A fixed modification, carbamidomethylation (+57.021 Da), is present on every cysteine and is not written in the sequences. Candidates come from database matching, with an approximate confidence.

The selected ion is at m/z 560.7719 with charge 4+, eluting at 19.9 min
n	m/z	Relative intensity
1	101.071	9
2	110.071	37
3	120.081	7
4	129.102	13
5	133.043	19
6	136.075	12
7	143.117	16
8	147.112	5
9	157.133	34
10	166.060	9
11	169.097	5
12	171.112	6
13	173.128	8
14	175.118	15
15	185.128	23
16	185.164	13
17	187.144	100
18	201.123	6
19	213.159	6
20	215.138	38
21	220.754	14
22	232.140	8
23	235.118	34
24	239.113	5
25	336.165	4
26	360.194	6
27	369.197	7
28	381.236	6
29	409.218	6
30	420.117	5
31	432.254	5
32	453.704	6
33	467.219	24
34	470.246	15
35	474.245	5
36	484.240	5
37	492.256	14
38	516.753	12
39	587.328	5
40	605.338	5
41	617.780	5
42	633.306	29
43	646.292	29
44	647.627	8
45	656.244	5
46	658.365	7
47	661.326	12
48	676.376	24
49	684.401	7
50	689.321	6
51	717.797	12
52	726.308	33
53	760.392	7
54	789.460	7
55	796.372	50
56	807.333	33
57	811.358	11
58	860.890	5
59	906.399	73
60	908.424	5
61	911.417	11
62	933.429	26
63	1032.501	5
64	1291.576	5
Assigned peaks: 175.118 is y1, 232.140 is y2, 369.197 is y3, 470.246 is y4, 633.306 is y5, 796.372 is y6, 933.429 is y7, 467.219 is y7^2, 1032.501 is y8, 516.753 is y8^2, 617.780 is y10^2, 1291.576 is y11, 646.292 is y11^2, 726.308 is y12^2, 811.358 is y14^2, 860.890 is y15^2, 911.417 is y16^2, 185.128 is b2, 676.376 is b7, 789.460 is b8, 689.321 is b19^3, 717.797 is y12-17^2, 658.365 is b7-18, 157.133 is a2, 143.117 is int GI-28, 169.097 is int AP, 171.112 is int GI, 173.128 is int TV-28, 201.123 is int TV, 235.118 is int PH, 239.113 is int HT, 336.165 is int PHT, 420.117 is int CGSD, 492.256 is int PHTVG, 605.338 is int PHTVGI, 110.071 is Imm-H, 133.043 is Imm-C(cam), 136.075 is Imm-Y
Assignment: IAPHTVGICGSDVHYYTHGR (almost certain, 99%)
PTMs: only the fixed ones; Elemental formula: C98H146N30O29S; Precursor mass error: -0.3 ppm; Explained intensity: 59%; Bonds covered: 16 of 19; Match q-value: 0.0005; Measured neutral mass: 2239.058 Da

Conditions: Sample conditions: organism: Homo sapiens; material: ancient dental calculus; protein fraction: insoluble (GuHCl). The protease here was trypsin.